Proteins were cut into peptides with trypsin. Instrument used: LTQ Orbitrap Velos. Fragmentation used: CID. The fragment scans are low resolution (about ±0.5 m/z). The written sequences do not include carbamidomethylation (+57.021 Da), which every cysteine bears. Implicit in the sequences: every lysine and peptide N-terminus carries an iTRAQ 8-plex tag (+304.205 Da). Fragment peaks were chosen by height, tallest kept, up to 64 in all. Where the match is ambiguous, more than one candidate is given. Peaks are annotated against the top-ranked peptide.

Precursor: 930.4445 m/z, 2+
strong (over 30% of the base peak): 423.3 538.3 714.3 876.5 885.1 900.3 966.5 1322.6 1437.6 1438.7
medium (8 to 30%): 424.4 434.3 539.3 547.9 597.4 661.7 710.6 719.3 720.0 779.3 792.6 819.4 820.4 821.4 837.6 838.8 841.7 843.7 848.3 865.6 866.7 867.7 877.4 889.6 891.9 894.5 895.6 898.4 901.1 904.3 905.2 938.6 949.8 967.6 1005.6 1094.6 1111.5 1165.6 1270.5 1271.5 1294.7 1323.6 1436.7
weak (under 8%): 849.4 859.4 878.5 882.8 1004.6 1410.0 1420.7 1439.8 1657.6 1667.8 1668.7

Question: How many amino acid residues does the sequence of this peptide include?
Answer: Length: 12 residues.

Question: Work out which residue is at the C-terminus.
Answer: Residue: arginine (R).

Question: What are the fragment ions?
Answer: 423.3 = y3, 538.3 = y4, 894.5 = y7, 1270.5 = y10, 714.3 = y11(2+), 434.3 = b1, 966.5 = b5, 1094.6 = b6, 547.9 = b6(2+), 597.4 = b7(2+), 1322.6 = b8, 1437.6 = b9, 819.4 = b4-18, 1420.7 = b9-17, 1667.8 = b11-18, 1165.6 = a7, 1294.7 = a8, 424.4 = y3 isotope, 539.3 = y4 isotope, 895.6 = y7 isotope, 967.6 = b5 isotope, 1271.5 = y10 isotope, 1323.6 = b8 isotope, 1438.7 = b9 isotope

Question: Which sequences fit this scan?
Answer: ERCSEQVEDFTR
Assignment confidence: 0.99